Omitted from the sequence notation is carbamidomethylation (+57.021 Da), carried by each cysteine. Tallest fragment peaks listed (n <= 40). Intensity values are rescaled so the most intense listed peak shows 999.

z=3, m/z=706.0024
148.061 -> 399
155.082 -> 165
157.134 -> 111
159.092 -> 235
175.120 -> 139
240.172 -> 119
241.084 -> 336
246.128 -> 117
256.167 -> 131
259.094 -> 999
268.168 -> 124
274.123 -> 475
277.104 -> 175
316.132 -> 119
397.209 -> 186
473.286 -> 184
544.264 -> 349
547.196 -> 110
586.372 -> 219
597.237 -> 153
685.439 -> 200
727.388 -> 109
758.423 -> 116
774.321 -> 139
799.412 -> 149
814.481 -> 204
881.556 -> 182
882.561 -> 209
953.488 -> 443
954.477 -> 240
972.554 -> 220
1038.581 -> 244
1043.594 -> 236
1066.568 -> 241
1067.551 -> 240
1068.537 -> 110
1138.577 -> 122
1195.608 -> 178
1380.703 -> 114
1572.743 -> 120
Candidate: LCWEANPEARPTFPGIEE (90%)
Modifications: only the fixed ones; Formula: C94H138N24O30S; Monoisotopic mass: 2114.9731 Da; Error: +5.8 ppm; Cleavages seen: 5 of 17; Source protein: Receptor-interacting serine/threonine-protein kinase 1 (RIPK1, Q13546); Residues: 266-283; Species: Homo sapiens; Observed mass: 2114.985 Da; Specificity: one end was not made by the enzyme; Residues the ladder does not order: L1-C2, W3-N6, P7-F13, P14-I16
Explained peaks: 148.06: y1 | 277.10: y2 | 544.26: y5 | 274.12: b2 | 774.32: b6 | 1572.74: b13 | 259.09: y2-H2O | 246.13: a2 | 268.17: int PGI | 397.21: int PGIE | 547.20: int CWEA | 159.09: Imm-W

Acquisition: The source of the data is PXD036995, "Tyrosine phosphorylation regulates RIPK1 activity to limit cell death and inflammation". Source organism: Homo sapiens. Sample conditions: strain: HEK293T; material: cells; genotype: overexpression of Flag-tagged human RIPK1; treatment: anti-Flag pull-down of Flag-RIPK1; extract: anti-Flag immunoprecipitate, in-gel tryptic digest. The digest was prepared with trypsin. Setup: Orbitrap Fusion, HCD.